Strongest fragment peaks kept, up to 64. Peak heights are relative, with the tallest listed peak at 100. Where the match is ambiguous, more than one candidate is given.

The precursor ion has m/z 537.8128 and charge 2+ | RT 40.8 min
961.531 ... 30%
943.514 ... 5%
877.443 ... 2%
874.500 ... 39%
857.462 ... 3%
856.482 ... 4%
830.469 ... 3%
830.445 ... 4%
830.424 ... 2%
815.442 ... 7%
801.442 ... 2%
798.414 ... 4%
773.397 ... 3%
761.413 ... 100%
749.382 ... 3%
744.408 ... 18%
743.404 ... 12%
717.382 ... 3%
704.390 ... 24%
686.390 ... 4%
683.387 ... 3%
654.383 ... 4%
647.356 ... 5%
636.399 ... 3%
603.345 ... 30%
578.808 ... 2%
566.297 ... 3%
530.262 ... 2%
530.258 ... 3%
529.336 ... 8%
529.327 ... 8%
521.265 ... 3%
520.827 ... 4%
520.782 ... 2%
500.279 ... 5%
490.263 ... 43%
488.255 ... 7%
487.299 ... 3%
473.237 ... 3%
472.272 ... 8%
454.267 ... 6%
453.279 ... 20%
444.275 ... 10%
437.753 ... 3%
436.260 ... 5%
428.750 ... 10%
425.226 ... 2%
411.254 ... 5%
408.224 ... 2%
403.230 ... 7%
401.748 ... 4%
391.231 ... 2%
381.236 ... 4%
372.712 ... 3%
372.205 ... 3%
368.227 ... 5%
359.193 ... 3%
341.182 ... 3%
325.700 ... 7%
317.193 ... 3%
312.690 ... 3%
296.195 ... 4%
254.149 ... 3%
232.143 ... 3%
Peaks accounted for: y3 +VER at 403.230, y4 +S at 490.263, y5 +I at 603.345, y6 +T at 704.390, y7 +G at 761.413, y8 +L at 874.500, y8^2 at 437.753, y9 +S at 961.531, b5 at 472.272, y4-NH3 at 473.237, y6-H2O at 686.390, y7-H2O at 743.404, y7-H2O^2 at 372.205, y8-H2O at 856.482, y8-NH3 at 857.462, y8-H2O^2 at 428.750, y9-H2O at 943.514, b3-H2O at 296.195, b5-H2O at 454.267, b7-H2O at 654.383, internal SLGT at 359.193
Interpretation: LSLGTISVER
Estimated confidence: 0.99
Lower-ranked matches: -
Modifications: none
Matched intensity: 64%
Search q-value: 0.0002
Measured neutral mass: 1073.611 Da
Order taken from the database: V8-R10

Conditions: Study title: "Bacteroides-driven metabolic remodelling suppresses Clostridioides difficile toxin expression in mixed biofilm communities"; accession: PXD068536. Sample origin: Phocaeicola dorei CL02T00C15. The sample: strain: CL02T00C15; medium: SAB+ broth. Digested with trypsin. The mass spectrometer used for acquisition was timsTOF Pro.